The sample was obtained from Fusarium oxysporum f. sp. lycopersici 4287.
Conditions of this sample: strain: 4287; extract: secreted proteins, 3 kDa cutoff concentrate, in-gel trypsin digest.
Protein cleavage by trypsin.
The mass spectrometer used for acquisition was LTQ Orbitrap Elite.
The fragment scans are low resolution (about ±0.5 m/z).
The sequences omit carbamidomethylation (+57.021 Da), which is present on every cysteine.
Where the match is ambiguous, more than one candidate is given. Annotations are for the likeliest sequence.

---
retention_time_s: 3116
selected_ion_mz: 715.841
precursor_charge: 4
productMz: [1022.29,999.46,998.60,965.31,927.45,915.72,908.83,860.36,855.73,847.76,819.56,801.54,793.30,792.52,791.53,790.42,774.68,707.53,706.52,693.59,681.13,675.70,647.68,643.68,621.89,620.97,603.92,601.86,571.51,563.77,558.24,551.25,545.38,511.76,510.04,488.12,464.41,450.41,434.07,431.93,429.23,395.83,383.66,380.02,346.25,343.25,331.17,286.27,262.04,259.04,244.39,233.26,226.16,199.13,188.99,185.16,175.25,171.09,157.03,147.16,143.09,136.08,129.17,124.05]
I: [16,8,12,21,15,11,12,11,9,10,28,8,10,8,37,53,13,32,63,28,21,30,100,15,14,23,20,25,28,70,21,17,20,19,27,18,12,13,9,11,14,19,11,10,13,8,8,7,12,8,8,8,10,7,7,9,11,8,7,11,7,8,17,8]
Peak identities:
ion	m/z
y1	175.25
y2-H2O	244.39
y3-NH3	346.25
y7 2+	395.83
y4	450.41
y8 2+	464.41
y10 2+	563.77
y11 2+	620.97
y6	693.59
b6	706.52
b6 isotope	707.53
y7	790.42
b7-H2O	801.54
b7	819.56
y25 3+	908.83
y8	927.45
y18 2+	965.31
y9	998.60
y9 isotope	999.46
ID: HPNEDLILADCGIGDNKAHPGWSTSR (very high)
Modifications: only the fixed ones
Molecular formula: C121H186N38O41S
Bond coverage: 12 of 25
Precursor neutral mass: 2859.335 Da